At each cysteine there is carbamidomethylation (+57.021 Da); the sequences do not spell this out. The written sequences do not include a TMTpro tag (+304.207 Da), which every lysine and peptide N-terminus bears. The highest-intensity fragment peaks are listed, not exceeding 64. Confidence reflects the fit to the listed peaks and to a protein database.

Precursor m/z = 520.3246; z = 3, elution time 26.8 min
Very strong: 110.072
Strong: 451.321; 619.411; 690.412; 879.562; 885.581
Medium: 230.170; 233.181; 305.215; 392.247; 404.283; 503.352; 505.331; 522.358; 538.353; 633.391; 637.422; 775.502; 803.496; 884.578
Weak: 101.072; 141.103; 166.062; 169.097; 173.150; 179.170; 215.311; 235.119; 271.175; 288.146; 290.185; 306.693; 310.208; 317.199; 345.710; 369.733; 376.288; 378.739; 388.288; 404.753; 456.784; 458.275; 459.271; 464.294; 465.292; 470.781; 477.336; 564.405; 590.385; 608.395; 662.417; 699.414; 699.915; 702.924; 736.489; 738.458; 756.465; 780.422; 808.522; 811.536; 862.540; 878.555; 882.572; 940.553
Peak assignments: y1+ 451.321; y2+ 522.358; y3+ 619.411; y3++ 310.208; y4+ 756.465; y4++ 378.739; b1+ 392.247; b2+ 505.331; b3+ 633.391; b4+ 690.412; b5+ 803.496; b6+ 940.553; b6++ 470.781; y4-H2O+ 738.458; a2+ 477.336; a4+ 662.417; a5+ 775.502; int(PA-CO) 141.103; int(PA) 169.097; int(HP) 235.119; imm Q 101.072; imm H 110.072; intact tag 305.215
What it could be: {"SIQGIHPAK": "secure"}
PTMs: only the fixed ones; Precursor error: +2.0 ppm; Matched intensity: 60%; Cleavages seen: 8 of 8; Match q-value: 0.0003; Species: Homo sapiens; Precursor neutral mass: 1557.952 Da; Order taken from the database: none

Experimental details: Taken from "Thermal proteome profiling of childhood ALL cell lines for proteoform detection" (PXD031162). Sample species: Homo sapiens. Recorded for this sample: material: cells; health: childhood B cell precursor acute lymphoblastic leukemia; extract: soluble protein after heat treatment; fraction: 57. Digest: trypsin. Run on Q Exactive HF, fragmented with HCD.